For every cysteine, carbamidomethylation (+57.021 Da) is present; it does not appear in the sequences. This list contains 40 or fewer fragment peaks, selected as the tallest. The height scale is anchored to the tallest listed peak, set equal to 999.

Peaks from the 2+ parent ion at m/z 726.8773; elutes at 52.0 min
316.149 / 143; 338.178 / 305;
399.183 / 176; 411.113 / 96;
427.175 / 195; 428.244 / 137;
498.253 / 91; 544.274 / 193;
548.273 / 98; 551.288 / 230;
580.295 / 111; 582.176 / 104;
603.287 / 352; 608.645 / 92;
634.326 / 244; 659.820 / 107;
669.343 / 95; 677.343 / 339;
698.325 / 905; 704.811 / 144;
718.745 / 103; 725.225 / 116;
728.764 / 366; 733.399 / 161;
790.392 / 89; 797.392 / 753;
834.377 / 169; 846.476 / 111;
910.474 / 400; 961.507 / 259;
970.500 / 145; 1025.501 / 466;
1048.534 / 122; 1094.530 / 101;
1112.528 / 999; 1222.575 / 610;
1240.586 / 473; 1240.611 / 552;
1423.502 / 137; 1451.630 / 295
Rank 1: VLQSDLVM[+15.9949]NVYR (confidence 0.99)
Theoretical neutral mass: 1451.7443 Da
Error: -2.9 ppm
Share of listed intensity explained: 62%
Bond coverage: 9 of 11
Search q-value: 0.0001
From protein: Fatty acid synthase (FASN, Q71SP7)
Taxon: Bos taurus
Explained peaks:
y9	1112.53
y5	698.33
y6	797.39
y10-H2O	1222.58
y10	1240.59
y8	1025.50
y7	910.47
y11++	677.34
y2	338.18
y8-CH4SO	961.51
y5-CH4SO	634.33
y4	551.29
SDL internal	316.15
b4	428.24
y9-CH4SO	1048.53
y7-CH4SO	846.48
y9-H2O	1094.53

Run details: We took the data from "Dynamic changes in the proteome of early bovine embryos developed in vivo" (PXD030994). Material from Bos taurus was analysed. Embryo pools lysed, reduced, alkylated and Trypsin/LysC digested with PreOmics iST kit; one embryo-equivalent (~300 ng) on Aurora C18 nanoLC column, 120 min gradient, timsTOF Pro DDA-PASEF; spectral counting quantification. Recorded for this sample: strain: Holstein (donor dams); material: pooled embryos; setting: developed in vivo; time: blastocyst. Digested with trypsin. What were the spectra measured on? timsTOF Pro.